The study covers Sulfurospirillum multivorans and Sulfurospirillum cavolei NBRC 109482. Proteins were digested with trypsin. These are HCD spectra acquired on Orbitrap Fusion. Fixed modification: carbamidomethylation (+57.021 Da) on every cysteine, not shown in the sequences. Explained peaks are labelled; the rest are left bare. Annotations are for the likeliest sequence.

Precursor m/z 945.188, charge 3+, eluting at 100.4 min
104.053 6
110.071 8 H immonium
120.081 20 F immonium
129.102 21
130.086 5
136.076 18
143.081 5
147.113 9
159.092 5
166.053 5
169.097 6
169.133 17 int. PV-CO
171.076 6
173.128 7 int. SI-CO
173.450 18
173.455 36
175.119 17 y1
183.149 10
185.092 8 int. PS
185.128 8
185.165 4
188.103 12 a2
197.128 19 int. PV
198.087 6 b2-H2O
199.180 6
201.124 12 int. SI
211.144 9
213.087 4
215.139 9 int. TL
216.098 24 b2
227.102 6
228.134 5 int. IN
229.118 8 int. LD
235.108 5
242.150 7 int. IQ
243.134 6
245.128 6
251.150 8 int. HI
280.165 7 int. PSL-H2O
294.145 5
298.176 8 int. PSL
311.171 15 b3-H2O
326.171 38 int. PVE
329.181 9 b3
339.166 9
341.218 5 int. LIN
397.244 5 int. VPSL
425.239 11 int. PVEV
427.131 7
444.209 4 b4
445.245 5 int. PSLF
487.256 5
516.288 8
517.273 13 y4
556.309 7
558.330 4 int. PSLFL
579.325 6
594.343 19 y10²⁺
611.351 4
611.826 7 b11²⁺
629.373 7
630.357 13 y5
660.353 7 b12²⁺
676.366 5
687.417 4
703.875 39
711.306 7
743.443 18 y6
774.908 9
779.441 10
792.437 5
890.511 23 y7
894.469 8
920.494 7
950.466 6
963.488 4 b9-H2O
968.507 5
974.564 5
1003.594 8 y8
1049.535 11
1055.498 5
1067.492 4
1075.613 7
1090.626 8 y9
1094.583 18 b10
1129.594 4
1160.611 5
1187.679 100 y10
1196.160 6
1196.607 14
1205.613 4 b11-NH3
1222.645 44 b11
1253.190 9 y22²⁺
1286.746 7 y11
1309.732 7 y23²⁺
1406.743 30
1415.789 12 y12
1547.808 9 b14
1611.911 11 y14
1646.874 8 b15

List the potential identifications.
NTLDSILSHIQPVEVPSLFLINIDR 98%

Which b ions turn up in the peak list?
b2, b3, b4, b10, b11, b12, b14 and b15.